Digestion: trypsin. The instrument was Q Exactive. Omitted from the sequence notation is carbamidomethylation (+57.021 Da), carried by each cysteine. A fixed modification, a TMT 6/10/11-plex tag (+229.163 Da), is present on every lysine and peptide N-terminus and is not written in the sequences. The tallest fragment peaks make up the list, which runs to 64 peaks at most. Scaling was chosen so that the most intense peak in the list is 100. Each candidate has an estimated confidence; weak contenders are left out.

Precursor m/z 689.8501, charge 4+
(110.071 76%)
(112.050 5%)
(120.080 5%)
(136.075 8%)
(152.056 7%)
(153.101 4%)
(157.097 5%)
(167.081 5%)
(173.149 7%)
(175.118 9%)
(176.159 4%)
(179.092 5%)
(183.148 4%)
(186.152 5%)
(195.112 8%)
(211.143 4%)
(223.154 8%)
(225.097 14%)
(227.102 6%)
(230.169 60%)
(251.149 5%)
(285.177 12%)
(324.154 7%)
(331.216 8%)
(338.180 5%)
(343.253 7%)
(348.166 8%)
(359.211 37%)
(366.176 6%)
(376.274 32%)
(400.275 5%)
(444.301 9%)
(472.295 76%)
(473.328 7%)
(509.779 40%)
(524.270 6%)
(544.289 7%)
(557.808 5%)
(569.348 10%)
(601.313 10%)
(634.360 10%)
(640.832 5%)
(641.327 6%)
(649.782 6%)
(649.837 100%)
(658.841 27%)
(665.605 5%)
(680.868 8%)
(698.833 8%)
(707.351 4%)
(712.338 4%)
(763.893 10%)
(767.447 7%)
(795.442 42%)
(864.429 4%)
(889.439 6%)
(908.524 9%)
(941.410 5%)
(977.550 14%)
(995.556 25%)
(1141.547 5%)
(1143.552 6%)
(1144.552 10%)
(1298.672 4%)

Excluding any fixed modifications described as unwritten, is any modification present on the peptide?
Yes, this peptide has phosphorylation on S13.

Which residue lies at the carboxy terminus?
K = lysine.

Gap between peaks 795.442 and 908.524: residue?
Difference 113.082, in line with leucine or isoleucine (L/I) (residue mass 113.084).

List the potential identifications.
1) ELPPELSHLDPNS[Phospho]PMREEK (confidence 0.99)

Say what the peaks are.
immonium H = 110.071, internal LP-CO = 183.148, internal PP = 195.112, internal LP = 211.143, internal HL-CO = 223.154, internal SH = 225.097, internal PE = 227.102, cleaved tag = 230.169, internal HL = 251.149, internal PPE = 324.154, a1 = 331.216, internal LSH = 338.180, b1 = 359.211, internal HLD = 366.176, y1 = 376.274, a2 = 444.301, b2 = 472.295, y6 2+ = 509.779, internal PPELS = 524.270, y7-H3PO4 2+ = 544.289, b8-H2O 2+ = 557.808, b3 = 569.348, y8-H3PO4 2+ = 601.313, y3 = 634.360, y9-H3PO4 2+ = 649.837, b10 2+ = 680.868, y10-H3PO4 2+ = 707.351, y11-H3PO4 2+ = 763.893, a5 = 767.447, b5 = 795.442, b6 = 908.524, b7-H2O = 977.550, b7 = 995.556, y9-H3PO4 = 1298.672

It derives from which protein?
Chromatin remodeling regulator CECR2 (CECR2, Q9BXF3), residues 410 to 428.

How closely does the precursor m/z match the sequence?
The deviation from the calculated m/z of 689.8487 is +2.0 ppm.

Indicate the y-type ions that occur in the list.
y1, y3 and y6.